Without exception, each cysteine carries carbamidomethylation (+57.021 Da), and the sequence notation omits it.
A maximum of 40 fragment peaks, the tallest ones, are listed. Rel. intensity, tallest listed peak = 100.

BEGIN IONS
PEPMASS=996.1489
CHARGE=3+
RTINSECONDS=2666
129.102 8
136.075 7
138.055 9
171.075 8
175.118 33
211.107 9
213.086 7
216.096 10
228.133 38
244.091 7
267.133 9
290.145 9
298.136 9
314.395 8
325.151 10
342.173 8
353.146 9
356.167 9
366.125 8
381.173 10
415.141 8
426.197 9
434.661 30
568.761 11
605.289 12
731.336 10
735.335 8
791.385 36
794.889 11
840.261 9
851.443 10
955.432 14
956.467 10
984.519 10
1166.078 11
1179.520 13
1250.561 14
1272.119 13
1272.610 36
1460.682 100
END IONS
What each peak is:
| m/z | ion |
|---|---|
| 175.118 | y1 |
| 290.145 | y2 |
| 605.289 | y5 |
| 791.385 | y7 |
| 1179.520 | y11 |
| 1250.561 | y12 |
| 1460.682 | y14 |
| 794.889 | y15(2+) |
| 851.443 | y16(2+) |
| 1166.078 | y21(2+) |
| 1272.119 | y23(2+) |
| 228.133 | b2 |
| 342.173 | b3 |
| 211.107 | b2-NH3 |
| 325.151 | b3-NH3 |
| 426.197 | b4-NH3 |
| 213.086 | internal-PD |
| 216.096 | internal-NT |
| 1272.610 | y23(2+) iso1 |
Peptide matches:
1) LNNTPDSDWLQLKPLAGTDDSVVSEDR with an M+1 precursor, 90%
Modified residues: none
Chemical formula: C127H201N35O48
Calculated monoisotopic mass: 2984.4363 Da
Backbone bonds with an ion: 13 of 26
Source protein: Zinc transporter ZIP10 (SLC39A10, Q9ULF5)

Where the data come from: Sampled organism(s): Homo sapiens. Protein cleavage by trypsin. MS/MS fragmentation: HCD.